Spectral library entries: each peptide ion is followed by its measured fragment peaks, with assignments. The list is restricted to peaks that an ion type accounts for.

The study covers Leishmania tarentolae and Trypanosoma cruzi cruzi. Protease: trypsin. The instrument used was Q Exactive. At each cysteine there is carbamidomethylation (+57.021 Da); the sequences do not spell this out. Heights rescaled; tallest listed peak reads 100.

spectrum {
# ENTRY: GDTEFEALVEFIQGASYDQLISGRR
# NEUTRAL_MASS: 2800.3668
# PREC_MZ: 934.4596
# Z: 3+
mz 231.096 abund 8 <internal-TE>
mz 256.092 abund 9 <b3-H2O>
mz 274.102 abund 12 <b3>
mz 277.118 abund 12 <internal-EF>
mz 385.134 abund 15 <b4-H2O>
mz 532.202 abund 8 <b5-H2O>
mz 661.850 abund 15 <y12(2+)>
mz 725.871 abund 10 <y13(2+)>
mz 782.401 abund 16 <y14(2+)>
mz 829.501 abund 27 <y7>
mz 845.371 abund 8 <b8-H2O>
mz 855.943 abund 35 <y15(2+)>
mz 911.465 abund 11 <y16-H2O(2+)>
mz 920.474 abund 58 <y16(2+)>
mz 970.006 abund 93 <y17(2+)>
mz 1026.548 abund 67 <y18(2+)>
mz 1062.060 abund 100 <y19(2+)>
mz 1126.583 abund 69 <y20(2+)>
mz 1200.116 abund 82 <y21(2+)>
mz 1264.637 abund 12 <y22(2+)>
}
Confidence: 99%